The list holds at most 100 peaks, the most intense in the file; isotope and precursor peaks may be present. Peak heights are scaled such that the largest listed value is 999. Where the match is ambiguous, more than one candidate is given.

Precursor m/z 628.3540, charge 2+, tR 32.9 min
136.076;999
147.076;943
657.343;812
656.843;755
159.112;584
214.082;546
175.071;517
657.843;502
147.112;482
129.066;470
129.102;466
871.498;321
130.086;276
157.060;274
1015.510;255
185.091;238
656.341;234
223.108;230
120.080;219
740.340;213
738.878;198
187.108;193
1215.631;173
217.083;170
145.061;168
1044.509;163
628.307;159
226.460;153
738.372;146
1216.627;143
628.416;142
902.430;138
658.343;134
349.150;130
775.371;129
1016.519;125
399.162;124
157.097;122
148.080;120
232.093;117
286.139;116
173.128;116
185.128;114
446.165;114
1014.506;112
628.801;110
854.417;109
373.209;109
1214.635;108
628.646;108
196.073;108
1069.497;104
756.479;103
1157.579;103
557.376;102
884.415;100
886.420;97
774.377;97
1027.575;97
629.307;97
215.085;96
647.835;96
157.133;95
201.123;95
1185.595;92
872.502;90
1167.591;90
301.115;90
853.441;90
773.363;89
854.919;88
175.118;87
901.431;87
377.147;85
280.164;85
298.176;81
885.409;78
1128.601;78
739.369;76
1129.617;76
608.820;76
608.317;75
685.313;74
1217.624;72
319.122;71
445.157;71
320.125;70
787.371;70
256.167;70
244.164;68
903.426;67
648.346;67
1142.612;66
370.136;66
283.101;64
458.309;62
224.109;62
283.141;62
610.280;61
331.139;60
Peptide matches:
1. LDGVDQAVVIAR (prob. 90%)
Mods: none; Elemental formula: C54H94N16O18; Precursor mass error: +0.2 ppm; Intensity explained: 6%; Order not fixed by the main ion series: D2-G3, Q6-A7, V9-A11
Fragment assignments: 175.118 y1, 201.123 a2, 286.139 b3, 458.309 y4, 557.376 y5, 610.280 b6-H2O, 756.479 y7, 871.498 y8, 872.502 y8 M+1, 1142.612 y11

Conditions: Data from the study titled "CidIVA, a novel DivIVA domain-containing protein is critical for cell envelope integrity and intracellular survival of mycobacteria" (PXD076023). The study examines the function of DivIVA-domain proteins of Mycobacterium smegmatis, here the interaction partners of Msm5083 in lipid biogenesis. Anti-FLAG immunoprecipitates from a strain expressing 3XFLAG-tagged Msm5083 and from a control strain carrying the empty 3XFLAG vector, both grown 12 h, were compared in four biological replicates each. The sample: organism: Mycobacterium smegmatis; material: cell lysate immunoprecipitate; treatment: anti-FLAG pull-down; time: 12 h growth. Proteins were proteolysed with trypsin. These are HCD spectra acquired on orbitrap.